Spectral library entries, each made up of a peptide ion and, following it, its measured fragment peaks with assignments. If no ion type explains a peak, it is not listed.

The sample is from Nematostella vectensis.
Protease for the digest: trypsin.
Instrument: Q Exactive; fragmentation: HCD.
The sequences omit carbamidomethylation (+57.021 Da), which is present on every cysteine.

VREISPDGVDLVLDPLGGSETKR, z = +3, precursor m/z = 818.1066
175.119: I = 11 y1+; 201.123: I = 9 IS internal; 203.102: I = 9 ET-CO internal; 231.097: I = 38 ET internal; 328.185: I = 8 VDL internal;
330.166: I = 26 EIS internal; 472.761: I = 56 y9++; 477.254: I = 8 b9++; 484.202: I = 8 PDGVD internal; 498.304: I = 11 b4+;
530.274: I = 15 y10++; 534.770: I = 30 b10++; 585.333: I = 16 b5+; 586.821: I = 10 y11++; 591.311: I = 25 b11++;
677.357: I = 7 y6+; 734.378: I = 33 y7+; 797.413: I = 16 b7+; 847.460: I = 14 y8+; 854.442: I = 14 b8+;
944.513: I = 100 y9+; 953.500: I = 17 b9+; 1059.541: I = 40 y10+; 1068.530: I = 52 b10+; 1172.624: I = 39 y11+;
1181.614: I = 33 b11+; 1271.688: I = 9 y12+; 1280.678: I = 15 b12+; 1508.794: I = 26 b14+
P(correct): 0.99

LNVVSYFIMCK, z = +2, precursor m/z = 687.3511
104.053: I = 20 M immonium; 120.081: I = 100 F immonium; 129.102: I = 43 y1-H2O+; 130.086: I = 9 y1-NH3+; 133.043: I = 40 C(cam) immonium;
136.076: I = 77 Y immonium; 147.112: I = 16 y1+; 211.107: I = 12 b2-NH3+; 228.134: I = 91 b2+; 307.142: I = 20 y2+;
327.203: I = 28 b3+; 438.183: I = 23 y3+; 534.245: I = 9 y4-NH3+; 678.838: I = 64 precursor-NH3++; 698.335: I = 9 y5+;
861.402: I = 9 y6+; 948.427: I = 31 y7+; 1047.497: I = 18 y8+; 1146.565: I = 10 y9+
P(correct): 0.99

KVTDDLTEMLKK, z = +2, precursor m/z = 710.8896
101.108: I = 5 a1+; 102.055: I = 4 E immonium; 129.102: I = 100 y1-H2O+; 130.086: I = 5 y1-NH3+; 147.113: I = 11 y1+;
210.160: I = 3 b2-H2O+; 228.171: I = 5 b2+; 257.197: I = 4 y2-H2O+; 275.207: I = 10 y2+; 444.246: I = 3 b4+;
519.332: I = 3 y4+; 597.309: I = 3 y10++; 646.835: I = 3 y11++; 701.885: I = 7 precursor-H2O++; 702.387: I = 8 precursor-H2O++ iso1;
749.417: I = 6 y6+; 862.506: I = 4 y7+; 902.439: I = 3 b8+; 977.533: I = 6 y8+; 1033.486: I = 5 b9+;
1092.552: I = 4 y9+; 1146.572: I = 7 b10+; 1193.604: I = 26 y10+; 1292.672: I = 8 y11+
P(correct): 0.99

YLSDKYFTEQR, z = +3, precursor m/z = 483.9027
101.071: I = 4 Q immonium; 120.081: I = 8 F immonium; 136.076: I = 100 Y immonium; 173.128: I = 2 LS-CO internal; 175.072: I = 2 SD-CO internal;
175.119: I = 10 y1+; 201.124: I = 2 LS internal; 203.067: I = 3 SD internal; 244.130: I = 4 DK internal; 249.160: I = 39 a2+;
277.155: I = 5 b2+; 286.151: I = 2 y2-NH3+; 303.177: I = 14 y2+; 313.150: I = 4 SDK-H2O internal; 331.161: I = 3 SDK internal;
432.219: I = 5 y3+; 486.251: I = 9 y7++; 494.224: I = 7 SDKY internal; 533.268: I = 14 y4+; 543.765: I = 2 y8++;
578.274: I = 4 y9-H2O++; 587.280: I = 14 y9++; 643.822: I = 6 y10++; 680.336: I = 29 y5+; 843.398: I = 27 y6+;
971.498: I = 2 y7+
P(correct): 0.90